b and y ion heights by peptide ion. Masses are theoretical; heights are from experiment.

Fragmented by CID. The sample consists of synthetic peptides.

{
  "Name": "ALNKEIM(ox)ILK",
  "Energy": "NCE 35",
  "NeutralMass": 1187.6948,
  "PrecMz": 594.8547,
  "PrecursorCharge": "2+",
  "Mz": [502.79,762.44,1042.60,633.40,1004.58,929.51,520.32,559.34,890.54,556.31,260.20,373.28,669.39,816.43,299.17,408.72,427.27,445.77,465.26,521.80],
  "rel_int": [999,703,333,296,296,259,222,222,222,185,148,111,111,111,74,74,74,74,74,74],
  "label": ["y8++","y6","b9","y5","y8","b8","y4","y9++","y7","b5","y2","y3","b6","b7","b3","b7++","b4","y7++","b8++","b9++"]
}

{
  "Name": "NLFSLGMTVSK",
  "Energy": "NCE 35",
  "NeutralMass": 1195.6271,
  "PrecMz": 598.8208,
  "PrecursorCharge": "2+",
  "Mz": [969.51,822.44,622.32,375.20,228.13,575.32,735.41,434.26,485.26,565.30,462.23,1050.53,234.14,333.21,541.80,763.38,864.43,963.50,632.34],
  "rel_int": [999,569,450,290,170,140,110,100,90,70,60,60,50,50,50,50,30,30,20],
  "label": ["y9","y8","y6","b3","b2","b5","y7","y4","y9++","y5","b4","b10","y2","y3","y10++","b7","b8","b9","b6"]
}

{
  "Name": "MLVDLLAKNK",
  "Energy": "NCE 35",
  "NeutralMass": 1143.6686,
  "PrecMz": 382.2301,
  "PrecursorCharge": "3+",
  "Mz": [450.78,507.32,245.13,344.20,401.25,460.29,459.23,442.77,573.37],
  "rel_int": [999,450,100,100,40,30,20,10,10],
  "label": ["y8++","y9++","b2","b3","y7++","y4","b4","b8++","y5"]
}

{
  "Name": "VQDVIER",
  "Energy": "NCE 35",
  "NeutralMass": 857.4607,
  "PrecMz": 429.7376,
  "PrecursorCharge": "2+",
  "Mz": [631.34,228.13,417.25,380.20,343.16,516.31,304.16,759.40,175.12,442.23,684.36,555.31],
  "rel_int": [999,300,120,100,90,80,50,40,30,30,20,10],
  "label": ["y5","b2","y3","y6++","b3","y4","y2","y6","y1","b4","b6","b5"]
}

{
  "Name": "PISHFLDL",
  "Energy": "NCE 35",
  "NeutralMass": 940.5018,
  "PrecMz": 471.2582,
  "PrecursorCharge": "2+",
  "Mz": [405.71,695.39,810.41,247.13,731.37,582.30,348.20,435.24,291.66,211.14,507.28,360.21,366.19,844.46,422.73],
  "rel_int": [999,310,210,200,180,130,120,90,70,50,50,40,20,20,10],
  "label": ["b7++","b6","b7","y2","y6","b5","b6++","b4","b5++","b2","y4","y3","y6++","y7","y7++"]
}

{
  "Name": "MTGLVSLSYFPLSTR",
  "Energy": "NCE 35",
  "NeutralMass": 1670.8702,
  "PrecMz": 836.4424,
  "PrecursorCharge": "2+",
  "Mz": [970.50,1099.55,573.34,720.40,1170.62,883.47,702.39,1083.58,1269.68,502.27,952.48,789.42,403.20,585.81,589.30,363.20,635.35,770.92,1497.77,290.12,691.89,1309.69,476.28,542.30,1396.72,276.17,1196.60,485.75],
  "rel_int": [999,949,879,759,759,509,310,300,220,200,180,110,70,70,70,60,60,50,50,40,40,40,30,30,30,20,20,10],
  "label": ["y8","b10","y5","y6","y10","y7","b7","y9","y11","b5","b9","b8","b4","y10++","b6","y3","y11++","y14++","b14","b3","y12++","b12","y4","y9++","b13","y2","b11","y8++"]
}